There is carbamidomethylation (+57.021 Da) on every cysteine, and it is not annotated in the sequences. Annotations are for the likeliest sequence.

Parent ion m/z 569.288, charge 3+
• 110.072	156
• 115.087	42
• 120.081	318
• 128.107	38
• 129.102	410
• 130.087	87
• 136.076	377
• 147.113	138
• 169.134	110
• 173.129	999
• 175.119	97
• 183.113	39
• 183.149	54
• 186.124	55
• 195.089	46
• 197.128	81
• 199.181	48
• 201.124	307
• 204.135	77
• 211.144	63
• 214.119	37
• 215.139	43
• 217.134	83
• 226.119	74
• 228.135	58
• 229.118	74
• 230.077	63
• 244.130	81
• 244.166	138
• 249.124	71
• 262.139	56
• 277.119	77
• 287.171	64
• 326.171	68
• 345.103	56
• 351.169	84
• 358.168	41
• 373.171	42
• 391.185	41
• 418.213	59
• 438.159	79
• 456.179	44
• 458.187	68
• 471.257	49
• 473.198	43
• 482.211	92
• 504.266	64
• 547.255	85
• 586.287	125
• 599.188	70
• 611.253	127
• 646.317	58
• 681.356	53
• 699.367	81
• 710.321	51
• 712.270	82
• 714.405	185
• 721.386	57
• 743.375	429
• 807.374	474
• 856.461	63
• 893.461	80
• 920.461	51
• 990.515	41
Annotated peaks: {"y1 +K": 147.11, "y2 +G": 204.14, "y3 +M(+15.99)": 351.17, "y4 +M": 482.21, "y5 +E": 611.25, "y6 +V": 710.32, "y7 +P": 807.37, "y8 +I": 920.46, "b2 +SL": 201.12, "y1-H2O": 129.10, "y1-NH3": 130.09, "y2-H2O": 186.12, "y3-CH4SO": 287.17, "y4-CH4SO": 418.21, "y5-CH4SO": 547.26, "y7-CH4SO": 743.38, "y8-CH4SO": 856.46, "b2-H2O": 183.11, "a2": 173.13, "int(PVE)": 326.17, "int(DND)": 345.10, "int(IDND)": 458.19, "int(NDKI)": 471.26, "int(DNDK)": 473.20}
Best candidate: SLIDNDKIPVEMM(+15.99)GK
Probability correct: 90%
Alternative assignments: SLIDNDKIPVEM(+15.99)MGK (confidence 10%)
These differ only in where the modification sits.
Molecular formula: C72H124N18O25S2
Calculated monoisotopic mass: 1704.8426 Da
Bond coverage: 9 of 14
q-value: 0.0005
Neutral mass: 1704.842 Da

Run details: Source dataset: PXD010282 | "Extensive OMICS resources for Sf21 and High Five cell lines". Species in the dataset: Spodoptera frugiperda and Trichoplusia ni. Sample details: strain: Sf21; material: cells; extract: tryptic peptides, high pH reversed-phase prefractionated; method: MaxQuant Andromeda peak list, HCD FTMS. Digested with trypsin. Fragment m/z values are singly charged equivalents where a charge could be assigned, and as recorded otherwise.